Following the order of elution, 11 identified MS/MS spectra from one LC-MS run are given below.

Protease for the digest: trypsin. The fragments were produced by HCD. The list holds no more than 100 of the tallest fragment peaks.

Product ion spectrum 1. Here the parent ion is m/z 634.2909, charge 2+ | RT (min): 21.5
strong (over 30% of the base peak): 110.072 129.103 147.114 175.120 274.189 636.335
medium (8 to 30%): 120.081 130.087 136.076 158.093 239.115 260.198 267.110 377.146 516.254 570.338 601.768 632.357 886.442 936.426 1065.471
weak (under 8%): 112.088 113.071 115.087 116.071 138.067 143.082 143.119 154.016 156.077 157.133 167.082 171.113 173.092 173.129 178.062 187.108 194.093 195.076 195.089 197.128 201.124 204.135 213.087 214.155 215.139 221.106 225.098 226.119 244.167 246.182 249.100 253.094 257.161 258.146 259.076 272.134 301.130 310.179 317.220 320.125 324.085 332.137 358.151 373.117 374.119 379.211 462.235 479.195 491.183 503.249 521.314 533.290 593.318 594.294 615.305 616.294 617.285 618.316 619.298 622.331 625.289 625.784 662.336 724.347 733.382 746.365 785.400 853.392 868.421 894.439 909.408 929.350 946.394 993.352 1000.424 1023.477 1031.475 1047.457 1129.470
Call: RDEMVEEGFR
Certainty: fairly confident
Assignments:
y1 175.12
imm. F 120.08
y1-NH3 158.09
b8-NH3 929.35
parent-NH3 2+ 625.78
imm. R-NH3 112.09
parent-H2O 2+ 625.29
y3 379.21
b2 272.13
b8 946.39

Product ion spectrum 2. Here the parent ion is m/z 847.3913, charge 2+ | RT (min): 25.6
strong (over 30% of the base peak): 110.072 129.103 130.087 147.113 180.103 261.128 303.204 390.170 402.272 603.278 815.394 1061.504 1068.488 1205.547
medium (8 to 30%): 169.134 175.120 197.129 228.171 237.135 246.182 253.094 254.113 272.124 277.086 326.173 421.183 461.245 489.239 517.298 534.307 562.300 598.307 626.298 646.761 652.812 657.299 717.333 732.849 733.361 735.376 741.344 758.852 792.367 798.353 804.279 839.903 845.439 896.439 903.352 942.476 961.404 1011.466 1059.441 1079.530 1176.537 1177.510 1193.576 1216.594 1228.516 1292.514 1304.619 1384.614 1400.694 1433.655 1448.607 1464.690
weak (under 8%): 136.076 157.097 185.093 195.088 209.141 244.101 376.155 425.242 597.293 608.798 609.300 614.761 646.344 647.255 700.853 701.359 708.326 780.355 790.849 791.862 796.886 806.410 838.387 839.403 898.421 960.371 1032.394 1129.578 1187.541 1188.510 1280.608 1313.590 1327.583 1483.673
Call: LM(+15.99)EVHGDYSEDVGVK
Certainty: confident
Assignments:
y1-H2O 129.10
y10 1068.49
y11 1205.55
y1 147.11
imm. H 110.07
y4 402.27
parent-CH4SO 2+ 815.39
b3 390.17
y3 303.20
y11 2+ 603.28
b2 261.13
y1-NH3 130.09
b11 1292.51
b11-CH4SO 1228.52
b3-CH4SO 326.17
y8 896.44
b2-CH4SO 197.13
y2 246.18
b11 2+ 646.76
b5 626.30
b13-CH4SO 1384.61
b5-CH4SO 562.30
b4 489.24
y9 1011.47
b13 1448.61
y5 517.30
a4 461.25
y12 1304.62
a5 598.31
b8 961.40
b7 798.35
y13 1433.66
y14-CH4SO 2+ 758.85
y13 2+ 717.33
y2-H2O 228.17
y12 2+ 652.81
internal-DVG 272.12
internal-M(+15.99)E 277.09
internal-VH 237.14
internal-M(+15.99)EV 376.16
y14 2+ 790.85
internal-VG 157.10
internal-HG 195.09
b4-CH4SO 425.24
parent-H2O 2+ 838.39
b12-CH4SO 1327.58
internal-VH-CO 209.14
y13-H2O 2+ 708.33
imm. Y 136.08
y11-H2O 1187.54
b14-CH4SO 1483.67
y6 646.34

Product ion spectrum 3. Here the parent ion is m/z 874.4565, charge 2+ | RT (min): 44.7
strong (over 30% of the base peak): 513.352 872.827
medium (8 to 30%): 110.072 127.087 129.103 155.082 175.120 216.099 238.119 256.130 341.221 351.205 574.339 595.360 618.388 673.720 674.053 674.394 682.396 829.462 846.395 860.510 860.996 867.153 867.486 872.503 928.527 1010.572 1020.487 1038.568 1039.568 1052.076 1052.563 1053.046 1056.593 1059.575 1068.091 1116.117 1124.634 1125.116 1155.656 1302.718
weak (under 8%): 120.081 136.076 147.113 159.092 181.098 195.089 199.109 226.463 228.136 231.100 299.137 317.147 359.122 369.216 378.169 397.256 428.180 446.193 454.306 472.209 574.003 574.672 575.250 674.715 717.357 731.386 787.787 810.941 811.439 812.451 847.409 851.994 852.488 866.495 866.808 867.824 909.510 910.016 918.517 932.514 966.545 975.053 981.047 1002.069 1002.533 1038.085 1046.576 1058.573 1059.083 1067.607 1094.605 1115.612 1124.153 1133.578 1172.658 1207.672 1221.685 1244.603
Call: TNTEFVQVFSPTHLK
Certainty: confident
Assignments:
b2 216.10
y7 829.46
y1-H2O 129.10
y5 595.36
y9 1056.59
y9-NH3 1039.57
y10 1155.66
y8 928.53
y9-H2O 1038.57
y6 682.40
imm. H 110.07
y11 1302.72
b3-H2O 299.14
imm. F 120.08
y1 147.11
y3 397.26
b3 317.15
b5-H2O 575.25
y7-H2O 811.44
b4 446.19
b4-H2O 428.18

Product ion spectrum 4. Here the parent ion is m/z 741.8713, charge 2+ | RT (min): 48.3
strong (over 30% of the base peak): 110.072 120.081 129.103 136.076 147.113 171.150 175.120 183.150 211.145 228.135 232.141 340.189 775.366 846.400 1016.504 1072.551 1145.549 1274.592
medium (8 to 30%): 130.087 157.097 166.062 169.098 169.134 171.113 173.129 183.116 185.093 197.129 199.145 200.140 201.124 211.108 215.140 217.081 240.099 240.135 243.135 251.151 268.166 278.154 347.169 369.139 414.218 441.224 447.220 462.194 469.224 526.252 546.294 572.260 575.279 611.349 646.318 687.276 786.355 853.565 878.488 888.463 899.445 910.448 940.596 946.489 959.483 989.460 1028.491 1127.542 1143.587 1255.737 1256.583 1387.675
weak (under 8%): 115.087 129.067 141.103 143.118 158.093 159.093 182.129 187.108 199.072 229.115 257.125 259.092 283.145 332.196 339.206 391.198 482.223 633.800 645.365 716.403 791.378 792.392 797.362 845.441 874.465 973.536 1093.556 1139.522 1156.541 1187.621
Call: VVQQEIVDMYMK
Certainty: fairly confident
Assignments:
imm. Y 136.08
y1-H2O 129.10
a2 171.15
y1 147.11
y6 786.36
y1-NH3 130.09
y4 572.26
b2 199.15
y7 899.45
y2 278.15
y8 1028.49
y10-H2O 2+ 633.80
y9 1156.54
y9-NH3 1139.52

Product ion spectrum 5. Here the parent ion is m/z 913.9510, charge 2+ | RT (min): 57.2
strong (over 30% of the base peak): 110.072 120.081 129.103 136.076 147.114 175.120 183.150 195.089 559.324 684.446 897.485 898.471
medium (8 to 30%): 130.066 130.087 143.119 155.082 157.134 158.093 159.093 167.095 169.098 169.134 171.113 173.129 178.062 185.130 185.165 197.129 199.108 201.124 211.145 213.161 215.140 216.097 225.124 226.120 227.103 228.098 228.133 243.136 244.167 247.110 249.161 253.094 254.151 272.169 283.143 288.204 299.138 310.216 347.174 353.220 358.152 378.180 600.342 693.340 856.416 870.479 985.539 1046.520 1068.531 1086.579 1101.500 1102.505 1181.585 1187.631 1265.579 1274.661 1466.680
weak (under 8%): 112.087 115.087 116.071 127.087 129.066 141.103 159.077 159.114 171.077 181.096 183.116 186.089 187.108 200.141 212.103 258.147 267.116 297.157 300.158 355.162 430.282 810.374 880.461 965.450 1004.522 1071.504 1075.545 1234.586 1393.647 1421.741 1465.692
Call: AGGGYFSTTGEDPSVLLR
Certainty: confident
Assignments:
imm. Y 136.08
imm. F 120.08
y1 175.12
y6 684.45
y12 1274.66
y2 288.20
y9 985.54
y10 1086.58
y11 1187.63
a3 158.09
y13 1421.74
b2 129.07
b3 186.09
imm. R-NH3 112.09

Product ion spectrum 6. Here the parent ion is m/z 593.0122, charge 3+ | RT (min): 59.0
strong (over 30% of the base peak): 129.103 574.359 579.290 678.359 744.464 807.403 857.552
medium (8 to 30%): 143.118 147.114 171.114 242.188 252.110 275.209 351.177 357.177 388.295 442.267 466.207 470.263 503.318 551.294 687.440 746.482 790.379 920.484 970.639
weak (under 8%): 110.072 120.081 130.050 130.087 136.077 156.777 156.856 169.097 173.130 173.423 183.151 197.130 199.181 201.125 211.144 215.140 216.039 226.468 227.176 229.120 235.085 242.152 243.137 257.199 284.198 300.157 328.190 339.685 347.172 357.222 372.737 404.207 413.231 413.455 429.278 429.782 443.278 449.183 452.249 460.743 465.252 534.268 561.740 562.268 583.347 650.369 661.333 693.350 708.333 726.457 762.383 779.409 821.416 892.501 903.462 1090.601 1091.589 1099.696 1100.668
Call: NHVDLVELLGIADIKK
Certainty: confident
Assignments:
y7 744.46
b7 807.40
b5 579.29
b6 678.36
y1-H2O 129.10
y5 574.36
y8 857.55
b8 920.48
b2 252.11
internal-GIAD 357.18
y2 275.21
b4 466.21
y3 388.30
b3 351.18
y6 687.44
internal-LG-CO 143.12
internal-LG 171.11
internal-IK 242.19
y4 503.32
a5 551.29
y9 970.64
y1 147.11
b7-NH3 790.38
internal-LL-CO 199.18
b7 2+ 404.21
internal-IAD 300.16
a6 650.37
imm. H 110.07
internal-DL 229.12
b10 1090.60
b2-NH3 235.09
y2-H2O 257.20
b4-NH3 449.18
b6-NH3 661.33
internal-DL-CO 201.13
y1-NH3 130.09
b8-NH3 903.46
internal-EL-CO 215.14
internal-GIA 242.15
b6 2+ 339.69
a7 779.41
internal-LL 227.18
internal-LLG 284.20
b8 2+ 460.74
y8 2+ 429.28
internal-EL 243.14
b5-NH3 562.27
y7-H2O 726.46
y7 2+ 372.74
internal-VDL 328.19

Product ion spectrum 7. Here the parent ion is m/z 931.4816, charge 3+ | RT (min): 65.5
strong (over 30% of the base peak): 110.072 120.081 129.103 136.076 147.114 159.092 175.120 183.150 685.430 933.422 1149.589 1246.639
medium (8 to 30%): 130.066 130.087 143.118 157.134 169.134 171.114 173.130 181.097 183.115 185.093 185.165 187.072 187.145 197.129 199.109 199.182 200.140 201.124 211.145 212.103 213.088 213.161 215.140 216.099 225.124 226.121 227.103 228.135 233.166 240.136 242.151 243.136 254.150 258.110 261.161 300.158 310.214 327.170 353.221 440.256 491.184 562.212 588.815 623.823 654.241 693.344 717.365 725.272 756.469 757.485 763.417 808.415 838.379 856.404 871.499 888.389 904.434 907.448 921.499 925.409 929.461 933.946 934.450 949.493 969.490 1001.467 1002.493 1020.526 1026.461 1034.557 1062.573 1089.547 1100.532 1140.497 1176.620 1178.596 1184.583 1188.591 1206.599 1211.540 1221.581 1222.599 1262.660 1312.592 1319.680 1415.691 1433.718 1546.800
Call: EGAPTAVSHGLWLNIPDYDAPTQLVK
Certainty: fairly confident
Competing matches: EGVPTAASHGLWLNIPDYDAPTQLVK (doubtful)
The evidence is split between these peptides.
Assignments for the leading candidate:
y11 1246.64
y1-H2O 129.10
imm. Y 136.08
imm. H 110.07
imm. W 159.09
y1 147.11
y10 1149.59
y6 685.43
y7 756.47
b11 1020.53
y9 1034.56
y11 2+ 623.82
y1-NH3 130.09
b14 1433.72
b2 187.07
y8 871.50
b11-H2O 1002.49
b12 1206.60
internal-PTQ 327.17
b12-H2O 1188.59
b15 1546.80
internal-PTQL 440.26
b13 1319.68
internal-PDYD 491.18
a12 1178.60
b3 258.11
b14 2+ 717.37
internal-GAP 226.12

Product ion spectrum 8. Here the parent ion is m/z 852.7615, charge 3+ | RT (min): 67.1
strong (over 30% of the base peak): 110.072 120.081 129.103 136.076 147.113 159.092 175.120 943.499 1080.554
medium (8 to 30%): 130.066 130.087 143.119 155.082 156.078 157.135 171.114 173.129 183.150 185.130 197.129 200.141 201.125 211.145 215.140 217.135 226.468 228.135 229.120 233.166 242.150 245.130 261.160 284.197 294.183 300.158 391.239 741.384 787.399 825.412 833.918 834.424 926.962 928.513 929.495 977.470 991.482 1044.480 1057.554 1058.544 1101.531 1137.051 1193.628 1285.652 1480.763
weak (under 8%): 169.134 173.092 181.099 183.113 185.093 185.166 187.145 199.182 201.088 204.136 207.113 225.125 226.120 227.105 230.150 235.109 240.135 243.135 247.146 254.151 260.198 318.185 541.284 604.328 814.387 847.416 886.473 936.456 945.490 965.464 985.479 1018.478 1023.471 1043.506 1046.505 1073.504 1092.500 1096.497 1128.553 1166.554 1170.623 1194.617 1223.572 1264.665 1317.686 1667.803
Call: LGIAGYEWWSEALHGVSNTGPGVR
Certainty: confident
Assignments:
imm. Y 136.08
imm. H 110.07
y1 175.12
imm. W 159.09
y10 943.50
y11 1080.55
b2 171.11
a2 143.12
y16 2+ isotope 834.42
y8 787.40
y15 1480.76
b3 284.20
y21 2+ 1137.05
y12 1193.63
y17 2+ 926.96
b18-NH3 2+ 977.47
internal-GIA 242.15
y18 2+ 991.48
y16 2+ 833.92
y20 2+ 1101.53
y16-NH3 2+ 825.41
y13 1264.67
y9 886.47
internal-PGV 254.15
y20-H2O 2+ 1092.50

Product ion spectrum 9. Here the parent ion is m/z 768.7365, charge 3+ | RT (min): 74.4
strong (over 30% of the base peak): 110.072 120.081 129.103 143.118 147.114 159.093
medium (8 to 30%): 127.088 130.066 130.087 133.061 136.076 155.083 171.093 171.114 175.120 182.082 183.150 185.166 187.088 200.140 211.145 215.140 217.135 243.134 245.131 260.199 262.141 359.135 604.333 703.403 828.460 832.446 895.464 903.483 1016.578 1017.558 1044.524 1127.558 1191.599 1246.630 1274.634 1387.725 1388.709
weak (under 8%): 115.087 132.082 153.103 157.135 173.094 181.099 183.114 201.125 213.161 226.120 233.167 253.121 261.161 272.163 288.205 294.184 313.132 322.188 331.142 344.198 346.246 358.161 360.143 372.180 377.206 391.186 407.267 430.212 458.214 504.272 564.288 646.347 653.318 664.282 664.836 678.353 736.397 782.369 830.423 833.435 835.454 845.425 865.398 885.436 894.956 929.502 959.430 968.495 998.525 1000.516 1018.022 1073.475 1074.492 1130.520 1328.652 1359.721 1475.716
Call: GLTPFVTIFHFDTPQVLEDK
Certainty: confident
Assignments:
imm. F 120.08
y1-H2O 129.10
y1 147.11
imm. H 110.07
a2 143.12
y1-NH3 130.09
b2 171.11
y7 828.46
y10 1191.60
y2 262.14
y3-H2O 2+ 187.09
y9 1044.52
y15 2+ isotope 895.46
y4 504.27
internal-LED 358.16
y17 3+ 678.35
y14 2+ 845.43
b3 272.16
y11 1328.65
y3 391.19
y8 929.50
internal-PFV 344.20
y11 2+ 664.84
y16 2+ 968.50
y12 1475.72
y15 2+ 894.96
b2-H2O 153.10

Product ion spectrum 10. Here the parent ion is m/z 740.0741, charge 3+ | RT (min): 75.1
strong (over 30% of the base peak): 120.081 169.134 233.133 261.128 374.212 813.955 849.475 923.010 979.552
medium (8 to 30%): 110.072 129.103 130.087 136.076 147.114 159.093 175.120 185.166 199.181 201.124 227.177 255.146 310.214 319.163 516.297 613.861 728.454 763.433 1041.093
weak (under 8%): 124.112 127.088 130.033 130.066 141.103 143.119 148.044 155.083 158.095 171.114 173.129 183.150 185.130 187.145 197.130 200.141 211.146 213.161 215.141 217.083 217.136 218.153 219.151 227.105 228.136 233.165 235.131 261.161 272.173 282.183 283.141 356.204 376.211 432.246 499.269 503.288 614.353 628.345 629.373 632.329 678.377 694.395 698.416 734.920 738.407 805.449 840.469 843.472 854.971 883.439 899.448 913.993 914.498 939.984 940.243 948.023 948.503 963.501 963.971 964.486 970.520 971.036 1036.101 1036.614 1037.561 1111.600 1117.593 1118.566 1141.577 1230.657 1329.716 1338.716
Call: M(+15.99)ILFATGIENIRDVIPFPR
Certainty: fairly confident
Competing matches: M(+15.99)ILFATGLENIRDVIPFPR (doubtful)
I/L variants: identical fragment masses.
Assignments for the leading candidate:
y16 2+ 923.01
a2 233.13
y17 2+ 979.55
imm. F 120.08
y15 2+ 849.48
b3 374.21
b2 261.13
y14 2+ 813.96
y13 2+ 763.43
internal-VI-CO 185.17
y1 175.12
y4 516.30
y6 728.45
y2-NH3 255.15
internal-IL-CO 199.18
b3-CH4SO 310.21
internal-IL 227.18
y10 2+ 613.86
b2-CH4SO 197.13
internal-LF-CO 233.17
internal-VI 213.16
y16-NH3 2+ 914.50
internal-LF 261.16
y2 272.17
y15-H2O 2+ 840.47
internal-GI-CO 143.12
internal-IP 211.15
internal-IP-CO 183.15
y17-NH3 2+ 971.04
internal-NI 228.14
y7 843.47
y5 629.37
y4-NH3 499.27
y11 2+ 678.38
internal-GI 171.11
y1-NH3 158.10
internal-NI-CO 200.14
y12 2+ 734.92
y18 2+ 1036.10
y11-NH3 1338.72
b3-H2O 356.20
y14-NH3 2+ 805.45

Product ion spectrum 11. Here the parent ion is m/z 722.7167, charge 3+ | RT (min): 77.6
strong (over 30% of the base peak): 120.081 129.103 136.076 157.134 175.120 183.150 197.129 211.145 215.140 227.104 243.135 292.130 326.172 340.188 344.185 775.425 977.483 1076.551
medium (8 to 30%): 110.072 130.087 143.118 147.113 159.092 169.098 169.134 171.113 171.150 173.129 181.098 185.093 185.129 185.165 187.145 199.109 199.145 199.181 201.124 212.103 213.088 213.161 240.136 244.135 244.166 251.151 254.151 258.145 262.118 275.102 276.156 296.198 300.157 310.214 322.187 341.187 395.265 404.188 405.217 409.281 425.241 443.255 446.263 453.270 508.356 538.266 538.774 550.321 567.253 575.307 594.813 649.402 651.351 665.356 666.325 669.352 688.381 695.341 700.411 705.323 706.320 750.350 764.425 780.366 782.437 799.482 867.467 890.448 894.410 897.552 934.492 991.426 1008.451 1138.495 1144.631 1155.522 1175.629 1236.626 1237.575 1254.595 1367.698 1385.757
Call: YQLPVVVIVFNNGGVYGGDR
Certainty: confident
Assignments:
imm. F 120.08
imm. Y 136.08
b2 292.13
y1 175.12
internal-LPV 310.21
y5 567.25
y10 1008.45
y8 780.37
b7-NH3 782.44
y11 1155.52
internal-PVV 296.20
internal-PVVV 395.27
b7 799.48
y9 894.41
b6 700.41
y12 1254.60
internal-PVVVI 508.36
y4 404.19
y11-NH3 1138.50
y10-NH3 991.43
internal-LPVV 409.28
y12-NH3 1237.58
y7-NH3 706.32
b2-NH3 275.10
b3 405.22
y6 666.33
y7-H2O 705.32
Further peaks fit a co-eluting peptide: IETVPELPLVVSDSIEGIEK, charge 3, m/z 723.07; its peaks: y1 147.11, b2 243.14, y2 276.16, b3 344.19, b4 443.26, y4 446.26, y5 575.31, b6 669.35, y7 775.43, y8 890.45, y9 977.48, y10 1076.55, y13 1385.76